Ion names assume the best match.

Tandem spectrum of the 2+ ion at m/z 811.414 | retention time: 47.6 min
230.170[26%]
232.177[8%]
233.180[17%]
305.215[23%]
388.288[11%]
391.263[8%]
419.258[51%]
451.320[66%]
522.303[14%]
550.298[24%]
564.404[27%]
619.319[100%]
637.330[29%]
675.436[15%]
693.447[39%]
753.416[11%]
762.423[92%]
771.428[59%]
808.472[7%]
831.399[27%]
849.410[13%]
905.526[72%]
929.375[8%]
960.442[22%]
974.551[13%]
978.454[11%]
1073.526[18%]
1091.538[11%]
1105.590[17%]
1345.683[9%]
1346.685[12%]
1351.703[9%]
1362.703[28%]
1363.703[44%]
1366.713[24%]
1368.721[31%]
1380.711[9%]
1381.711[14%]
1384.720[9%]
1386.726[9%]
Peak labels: 451.320 -> y1 +K(+304.21), 564.404 -> y2 +I, 693.447 -> y3 +E, 808.472 -> y4 +D, 905.526 -> y5 +P, 419.258 -> b1 +(+304.21)-N, 550.298 -> b2 +M, 929.375 -> b5 +S(+79.97)PD, 675.436 -> y3-H2O, 974.551 -> y6-H3PO4, 1105.590 -> y7-H3PO4, 619.319 -> b3-H3PO4, 831.399 -> b5-H3PO4, 960.442 -> b6-H3PO4, 1073.526 -> b7-H3PO4, 391.263 -> a1, 522.303 -> a2, 762.423 -> parent-H3PO4²⁺, 305.215 -> cleaved tag
Likeliest peptide: (+304.21)-NMS(+79.97)PDEIK(+304.21) (almost certain, 99%)
PTMs: a TMTpro tag on the N-terminus, phosphorylation on S3 and a TMTpro tag on K8
Share of listed intensity explained: 62%
Backbone bonds with an ion: 7 of 7
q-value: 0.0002
Organism: Homo sapiens
Stretches of unproven order: none

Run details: The material is from Homo sapiens. Sample conditions: strain: HEC-50B; material: cells; time: 12 days culture; extract: phosphopeptides (Fe-NTA enrichment); mixed conditions: wild type and MAPK14 knockout, 2D monolayer and 3D spheroid; fraction: 4. The proteins underwent trypsin digestion. Run on Orbitrap Exploris 480, fragmented with HCD.